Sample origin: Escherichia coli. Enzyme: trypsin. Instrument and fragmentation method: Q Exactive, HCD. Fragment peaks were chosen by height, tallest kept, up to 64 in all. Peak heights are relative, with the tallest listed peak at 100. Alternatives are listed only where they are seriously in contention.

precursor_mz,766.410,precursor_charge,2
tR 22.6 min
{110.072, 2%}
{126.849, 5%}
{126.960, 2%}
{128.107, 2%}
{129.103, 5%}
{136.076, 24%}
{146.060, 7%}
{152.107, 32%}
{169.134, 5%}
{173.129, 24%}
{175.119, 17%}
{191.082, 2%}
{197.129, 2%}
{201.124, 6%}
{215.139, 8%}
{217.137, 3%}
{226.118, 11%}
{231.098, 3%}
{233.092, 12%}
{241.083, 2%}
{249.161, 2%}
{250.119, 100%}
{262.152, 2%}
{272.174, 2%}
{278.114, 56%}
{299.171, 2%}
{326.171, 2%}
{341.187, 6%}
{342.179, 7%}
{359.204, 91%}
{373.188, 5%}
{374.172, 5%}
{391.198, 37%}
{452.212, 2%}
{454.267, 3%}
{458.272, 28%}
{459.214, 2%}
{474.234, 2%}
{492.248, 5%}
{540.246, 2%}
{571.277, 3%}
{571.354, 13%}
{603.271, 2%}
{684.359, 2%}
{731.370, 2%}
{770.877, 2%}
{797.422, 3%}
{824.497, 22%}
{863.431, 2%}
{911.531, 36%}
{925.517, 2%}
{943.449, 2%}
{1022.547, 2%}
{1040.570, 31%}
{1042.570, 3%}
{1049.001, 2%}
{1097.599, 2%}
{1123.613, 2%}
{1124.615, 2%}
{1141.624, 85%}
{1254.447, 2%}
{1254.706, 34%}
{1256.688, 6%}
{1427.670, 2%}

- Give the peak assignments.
  - 136.076: Imm-Y
- 169.134: int VP-CO
- 175.119: y1
- 197.129: int VP
- 215.139: int IT
- 231.098: int TE
- 250.119: a2
- 262.152: y2
- 278.114: b2
- 342.179: y3-NH3
- 359.204: y3
- 373.188: b3-H2O
- 374.172: b3-NH3
- 391.198: b3
- 454.267: int SGK(cr)I
- 458.272: y4
- 474.234: b4-H2O
- 492.248: b4
- 571.354: y5
- 824.497: y7
- 911.531: y8
- 943.449: b8-H2O
- 1040.570: y9
- 1123.613: y10-H2O
- 1124.615: y10-H2O isotope
- 1141.624: y10
- 1254.706: y11

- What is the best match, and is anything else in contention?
  * NYITESGK(cr)IVPSR - 0.99

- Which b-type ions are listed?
  b2, b3 and b4.

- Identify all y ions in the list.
  y1, y2, y3, y4, y5, y7, y8, y9, y10 and y11.

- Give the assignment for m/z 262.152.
  The signal at m/z 262.152 is annotated y2: the last 2 residues (SR), charge 1+.